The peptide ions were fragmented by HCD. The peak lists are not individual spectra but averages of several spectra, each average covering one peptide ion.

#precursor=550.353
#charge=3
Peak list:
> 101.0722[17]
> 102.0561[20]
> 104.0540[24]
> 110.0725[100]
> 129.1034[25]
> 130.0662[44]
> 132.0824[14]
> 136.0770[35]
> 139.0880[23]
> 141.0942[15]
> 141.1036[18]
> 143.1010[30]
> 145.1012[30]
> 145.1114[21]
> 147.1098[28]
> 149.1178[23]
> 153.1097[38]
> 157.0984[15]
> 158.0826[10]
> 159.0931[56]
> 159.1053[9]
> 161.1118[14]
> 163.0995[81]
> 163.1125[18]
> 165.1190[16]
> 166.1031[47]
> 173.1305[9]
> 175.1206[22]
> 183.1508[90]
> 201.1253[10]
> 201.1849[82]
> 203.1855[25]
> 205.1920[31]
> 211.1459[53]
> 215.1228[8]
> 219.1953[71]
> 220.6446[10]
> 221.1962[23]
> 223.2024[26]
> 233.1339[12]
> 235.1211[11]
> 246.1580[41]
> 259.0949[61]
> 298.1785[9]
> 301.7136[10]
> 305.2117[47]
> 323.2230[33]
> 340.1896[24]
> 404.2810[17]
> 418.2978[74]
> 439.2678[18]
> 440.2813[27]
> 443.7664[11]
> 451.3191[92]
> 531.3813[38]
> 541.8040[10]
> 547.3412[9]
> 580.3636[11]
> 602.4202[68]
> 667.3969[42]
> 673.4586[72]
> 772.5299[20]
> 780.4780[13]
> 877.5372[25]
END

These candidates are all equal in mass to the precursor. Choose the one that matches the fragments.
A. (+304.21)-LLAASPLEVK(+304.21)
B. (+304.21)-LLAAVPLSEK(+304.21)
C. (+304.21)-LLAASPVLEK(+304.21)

B, peptide (+304.21)-LLAAVPLSEK(+304.21).

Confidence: 0.99
Labelled peaks: 102.0561 Imm-E, 298.1785 int PLS, 305.2117 whole tag, 418.2978 b1, 439.2678 y5^2+, 451.3191 y1, 531.3813 b2, 580.3636 y2, 602.4202 b3, 667.3969 y3, 673.4586 b4, 772.5299 b5, 780.4780 y4, 877.5372 y5